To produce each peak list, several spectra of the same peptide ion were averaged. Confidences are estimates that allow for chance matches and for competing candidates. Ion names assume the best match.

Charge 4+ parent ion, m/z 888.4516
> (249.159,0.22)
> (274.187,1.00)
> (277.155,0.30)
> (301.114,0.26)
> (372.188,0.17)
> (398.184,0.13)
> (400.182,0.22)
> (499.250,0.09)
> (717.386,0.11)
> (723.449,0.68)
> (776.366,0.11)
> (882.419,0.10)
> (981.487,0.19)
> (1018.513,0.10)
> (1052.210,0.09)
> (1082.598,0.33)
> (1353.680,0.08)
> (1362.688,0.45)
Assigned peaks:
  274.187 y2
  301.114 b3
  372.188 y3-NH3
  400.182 b4
  499.250 b5
  717.386 y7
  1353.680 b13
Potential peptides:
- ADNVVLENGGRLDVLTGHTATNTRVDDGGTLDVR [about even]

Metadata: Origin (species): Escherichia coli. Fragmentation type: HCD.